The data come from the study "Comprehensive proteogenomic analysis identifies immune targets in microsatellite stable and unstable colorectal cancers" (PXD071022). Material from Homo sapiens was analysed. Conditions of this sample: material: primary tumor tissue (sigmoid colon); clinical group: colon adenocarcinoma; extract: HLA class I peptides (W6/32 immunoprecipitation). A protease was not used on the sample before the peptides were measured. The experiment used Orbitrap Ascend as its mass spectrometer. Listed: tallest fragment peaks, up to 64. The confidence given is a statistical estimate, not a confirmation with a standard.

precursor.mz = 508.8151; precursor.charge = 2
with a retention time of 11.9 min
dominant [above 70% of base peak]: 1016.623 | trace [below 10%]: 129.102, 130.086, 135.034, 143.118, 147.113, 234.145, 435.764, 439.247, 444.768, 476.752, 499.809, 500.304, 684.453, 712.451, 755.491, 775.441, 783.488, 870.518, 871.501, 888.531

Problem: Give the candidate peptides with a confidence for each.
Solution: KINRSLASK, 99%

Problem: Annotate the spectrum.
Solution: [(1016.623, "parent"), (129.102, "y1-H2O"), (888.531, "y8"), (783.488, "b7"), (775.441, "y7"), (500.304, "parent-NH3²⁺"), (234.145, "y2"), (870.518, "b8"), (499.809, "parent-H2O²⁺"), (444.768, "y8²⁺"), (130.086, "y1-NH3"), (147.113, "y1"), (435.764, "b8²⁺"), (871.501, "y8-NH3"), (684.453, "a6"), (755.491, "a7"), (712.451, "b6")]

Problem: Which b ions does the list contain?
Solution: b6, b7 and b8.

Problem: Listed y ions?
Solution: y1, y2, y7 and y8.

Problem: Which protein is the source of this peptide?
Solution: Unconventional myosin-Ic (MYO1C, O00159), residues 396 to 404.

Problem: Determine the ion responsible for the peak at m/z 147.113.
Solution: Ion: y1. m/z: 147.113. Corresponds to the last residue (K), charge 1+.